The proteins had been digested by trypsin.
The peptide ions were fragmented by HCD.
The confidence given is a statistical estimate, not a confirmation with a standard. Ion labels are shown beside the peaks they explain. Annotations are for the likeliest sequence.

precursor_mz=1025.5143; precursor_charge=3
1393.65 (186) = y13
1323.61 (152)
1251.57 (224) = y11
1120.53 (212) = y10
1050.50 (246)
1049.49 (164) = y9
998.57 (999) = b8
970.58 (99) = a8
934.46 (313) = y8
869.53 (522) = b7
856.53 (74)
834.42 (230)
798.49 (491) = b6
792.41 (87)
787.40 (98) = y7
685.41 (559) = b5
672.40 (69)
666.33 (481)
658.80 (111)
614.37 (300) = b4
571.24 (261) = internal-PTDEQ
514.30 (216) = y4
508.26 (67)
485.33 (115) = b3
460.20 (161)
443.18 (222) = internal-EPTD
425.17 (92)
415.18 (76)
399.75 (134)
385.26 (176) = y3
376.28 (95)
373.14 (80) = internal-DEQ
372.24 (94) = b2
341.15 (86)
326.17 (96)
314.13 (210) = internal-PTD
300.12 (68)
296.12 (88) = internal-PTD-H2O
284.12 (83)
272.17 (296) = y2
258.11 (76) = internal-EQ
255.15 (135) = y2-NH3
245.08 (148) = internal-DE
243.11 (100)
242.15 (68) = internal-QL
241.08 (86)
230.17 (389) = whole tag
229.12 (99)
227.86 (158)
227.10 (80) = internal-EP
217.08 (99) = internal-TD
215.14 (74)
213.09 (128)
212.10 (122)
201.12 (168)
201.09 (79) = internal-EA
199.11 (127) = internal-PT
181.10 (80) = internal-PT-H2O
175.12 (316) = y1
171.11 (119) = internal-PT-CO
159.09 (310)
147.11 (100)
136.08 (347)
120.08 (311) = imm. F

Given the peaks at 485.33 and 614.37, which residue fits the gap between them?
gap=129.04; residue=glutamate (E); residue mass=129.04

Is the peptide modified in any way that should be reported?
Yes, as follows: a TMT 6/10/11-plex tag on the N-terminus.

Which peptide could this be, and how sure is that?
[+229.1629]-AAIEALAEPTDEQLAAMADFGTDELPR
Confidence: 99%
Competing matches: none

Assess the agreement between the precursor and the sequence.
Expected m/z 1025.5112; deviation +3.1 ppm.